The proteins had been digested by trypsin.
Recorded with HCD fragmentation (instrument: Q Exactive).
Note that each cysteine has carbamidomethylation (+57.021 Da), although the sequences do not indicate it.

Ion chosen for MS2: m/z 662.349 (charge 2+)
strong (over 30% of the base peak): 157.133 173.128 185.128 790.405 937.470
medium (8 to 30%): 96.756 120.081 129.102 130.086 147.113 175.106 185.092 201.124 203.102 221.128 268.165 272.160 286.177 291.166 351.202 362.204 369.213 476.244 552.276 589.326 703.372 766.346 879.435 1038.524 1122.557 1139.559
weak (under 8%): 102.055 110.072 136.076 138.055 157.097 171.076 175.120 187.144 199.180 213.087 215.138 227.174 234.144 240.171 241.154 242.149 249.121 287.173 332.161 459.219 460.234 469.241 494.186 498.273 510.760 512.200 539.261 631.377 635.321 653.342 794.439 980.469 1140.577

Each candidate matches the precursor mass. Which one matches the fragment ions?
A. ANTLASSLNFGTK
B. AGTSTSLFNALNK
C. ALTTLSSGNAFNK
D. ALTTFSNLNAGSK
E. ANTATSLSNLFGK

The answer is ALTTFSNLNAGSK, option D. Totals of matched b and y ions: 1 for A, 2 for B, 7 for C, 14 for D and 3 for E.

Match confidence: very high, 99%
Ions assigned: [(157.13, "a2"), (185.13, "b2"), (790.41, "y8"), (937.47, "y9"), (185.09, "internal-TT-H2O"), (120.08, "imm(F)"), (1038.52, "y10"), (369.21, "b4-H2O"), (476.24, "y5"), (129.10, "y1-H2O"), (147.11, "y1"), (130.09, "y1-NH3"), (203.10, "internal-TT"), (268.17, "b3-H2O"), (362.20, "y4"), (175.11, "internal-TT-CO"), (1122.56, "y11-NH3"), (286.18, "b3"), (291.17, "y3"), (1139.56, "y11"), (221.13, "internal-TF-CO"), (589.33, "y6"), (703.37, "y7"), (215.14, "internal-LT"), (469.24, "y9^2"), (187.14, "internal-LT-CO"), (653.34, "p-H2O^2"), (459.22, "y5-NH3"), (510.76, "y10-H2O^2"), (234.14, "y2"), (249.12, "internal-TF"), (460.23, "y9-H2O^2")]